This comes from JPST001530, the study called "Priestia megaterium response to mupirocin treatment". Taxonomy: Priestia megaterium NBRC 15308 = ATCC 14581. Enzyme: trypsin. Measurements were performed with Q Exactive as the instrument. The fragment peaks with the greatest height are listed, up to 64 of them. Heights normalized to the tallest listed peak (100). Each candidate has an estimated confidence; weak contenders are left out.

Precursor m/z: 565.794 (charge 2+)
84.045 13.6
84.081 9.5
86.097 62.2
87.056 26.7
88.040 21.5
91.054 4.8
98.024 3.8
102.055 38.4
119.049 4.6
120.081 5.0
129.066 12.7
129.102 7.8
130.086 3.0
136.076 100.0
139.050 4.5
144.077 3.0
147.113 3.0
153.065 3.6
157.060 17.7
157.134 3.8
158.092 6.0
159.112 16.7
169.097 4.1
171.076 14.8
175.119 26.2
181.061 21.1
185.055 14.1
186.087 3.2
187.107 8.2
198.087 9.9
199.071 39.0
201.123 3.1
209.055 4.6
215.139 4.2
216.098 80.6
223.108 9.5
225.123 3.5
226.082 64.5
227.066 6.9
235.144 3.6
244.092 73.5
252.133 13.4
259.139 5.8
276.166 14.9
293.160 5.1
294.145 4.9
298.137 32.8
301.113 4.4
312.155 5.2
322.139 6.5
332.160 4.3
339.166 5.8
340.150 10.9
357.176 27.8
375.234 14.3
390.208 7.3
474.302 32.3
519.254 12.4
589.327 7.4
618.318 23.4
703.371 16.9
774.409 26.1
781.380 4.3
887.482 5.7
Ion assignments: 175.119: y1 +R; 276.166: y2 +T; 375.234: y3 +V; 474.302: y4 +V; 589.327: y5 +D; 703.371: y6 +N; 774.409: y7 +A; 244.092: b2 +NE; 357.176: b3 +I; 158.092: y1-NH3; 259.139: y2-NH3; 226.082: b2-H2O; 227.066: b2-NH3; 339.166: b3-H2O; 340.150: b3-NH3; 87.056: a1; 216.098: a2; 186.087: internal AN; 201.123: internal VT; 301.113: internal AND; 84.045: immonium E-H2O; 86.097: immonium L/I; 88.040: immonium D; 102.055: immonium E
Top candidate: NEIANDVVTR, probability 0.99
PTMs: none
Formula: C46H79N15O18
Theoretical neutral mass: 1129.5728 Da
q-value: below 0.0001
From protein: 2-oxoglutarate dehydrogenase E1 component (sucA, A0A0B6AC52)
Taxon: Priestia megaterium
Order not fixed by the main ion series: N1-E2
Likely also present: VSYYVENTR [z=2] - 187.107: b2; 390.208: y3; 519.254: y4; 618.318: y5; 781.380: y6